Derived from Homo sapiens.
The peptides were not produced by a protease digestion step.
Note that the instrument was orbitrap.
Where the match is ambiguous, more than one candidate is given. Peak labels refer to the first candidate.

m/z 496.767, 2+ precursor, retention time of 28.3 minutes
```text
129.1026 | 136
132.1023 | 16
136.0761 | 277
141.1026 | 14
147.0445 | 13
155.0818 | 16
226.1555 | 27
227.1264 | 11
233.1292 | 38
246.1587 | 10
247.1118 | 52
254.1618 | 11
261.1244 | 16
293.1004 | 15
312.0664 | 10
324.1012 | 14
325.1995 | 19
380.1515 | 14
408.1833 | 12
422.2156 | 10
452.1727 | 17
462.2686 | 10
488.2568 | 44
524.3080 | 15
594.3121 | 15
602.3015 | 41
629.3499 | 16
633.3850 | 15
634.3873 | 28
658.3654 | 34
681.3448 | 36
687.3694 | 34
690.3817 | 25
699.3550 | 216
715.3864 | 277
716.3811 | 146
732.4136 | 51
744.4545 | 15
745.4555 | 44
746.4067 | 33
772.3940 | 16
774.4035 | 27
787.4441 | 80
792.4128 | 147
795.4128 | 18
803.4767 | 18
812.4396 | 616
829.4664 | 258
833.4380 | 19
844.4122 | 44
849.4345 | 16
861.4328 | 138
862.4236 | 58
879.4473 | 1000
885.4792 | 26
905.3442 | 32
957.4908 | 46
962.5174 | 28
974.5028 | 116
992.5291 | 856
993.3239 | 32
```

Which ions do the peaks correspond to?
y1 132.10
immonium Y 136.08
a2 233.13
b2 261.12
b8-H2O 2+ 422.22
y4 462.27
parent-NH3 2+ 488.26
internal-PGGRR 524.31
y6-NH3 658.37
b6 687.37
y7-NH3 715.39
y7 732.41
a7 746.41
b7 774.40
y8-NH3 812.44
y8 829.47
a8 833.44
b8-NH3 844.41
b8 861.43
parent 992.53

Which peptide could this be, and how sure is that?
YPGGRRSSL
Estimated confidence: 99%

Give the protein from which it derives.
Macrophage mannose receptor 1 (MRC1, P22897), residues 1037 to 1045.